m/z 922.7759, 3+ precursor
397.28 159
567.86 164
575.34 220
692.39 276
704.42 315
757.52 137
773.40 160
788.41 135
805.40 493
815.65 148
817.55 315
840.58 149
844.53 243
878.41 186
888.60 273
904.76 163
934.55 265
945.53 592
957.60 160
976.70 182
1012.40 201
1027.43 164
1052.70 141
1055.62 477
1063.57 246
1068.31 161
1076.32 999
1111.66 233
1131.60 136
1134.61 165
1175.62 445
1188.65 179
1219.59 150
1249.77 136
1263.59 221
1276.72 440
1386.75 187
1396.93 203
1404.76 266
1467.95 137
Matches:
1. [Carbamidomethyl]-FMLENLEEAEVQTTEGAIETLGER [tentative]
2. FM[Carbamidomethyl]LENLEEAEVQTTEGAIETLGER [speculative]
3. FMLE[Carbamidomethyl]NLEEAEVQTTEGAIETLGER [speculative]
Same sequence; the site is what is uncertain.
Ion assignments (top candidate):
397.28 159 unknown
567.86 164 b9^2
575.34 220 y5
692.39 276 b5
704.42 315 y6
757.52 137 unknown
773.40 160 unknown
788.41 135 b6-NH3
805.40 493 b6
815.65 148 unknown
817.55 315 y7
840.58 149 unknown
844.53 243 unknown
878.41 186 unknown
888.60 273 y8
904.76 163 unknown
934.55 265 b7
945.53 592 y9
957.60 160 unknown
976.70 182 unknown
1012.40 201 unknown
1027.43 164 unknown
1052.70 141 unknown
1055.62 477 unknown
1063.57 246 b8
1068.31 161 unknown
1076.32 999 unknown
1111.66 233 unknown
1131.60 136 unknown
1134.61 165 b9
1175.62 445 y11
1188.65 179 unknown
1219.59 150 unknown
1249.77 136 unknown
1263.59 221 b10
1276.72 440 y12
1386.75 187 y13-H2O
1396.93 203 unknown
1404.76 266 y13
1467.95 137 unknown

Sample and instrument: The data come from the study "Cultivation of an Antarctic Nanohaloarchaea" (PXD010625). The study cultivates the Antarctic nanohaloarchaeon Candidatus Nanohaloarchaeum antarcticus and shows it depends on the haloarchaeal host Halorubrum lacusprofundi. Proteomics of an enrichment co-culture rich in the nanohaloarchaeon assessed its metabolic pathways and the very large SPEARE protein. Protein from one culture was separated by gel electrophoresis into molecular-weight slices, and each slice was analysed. Experimental condition: run type: fraction series; organism: Candidatus Nanohaloarchaeum antarcticus with Halorubrum lacusprofundi (enrichment co-culture); material: cells (whole cell protein extract); extract: SDS-PAGE gel slice, in-gel trypsin digest; fraction: gel slice 52-95 kDa. Enzyme: trypsin. For these measurements the instrument was Orbitrap Fusion Lumos. MS2 resolution: low (0.5 m/z tolerance).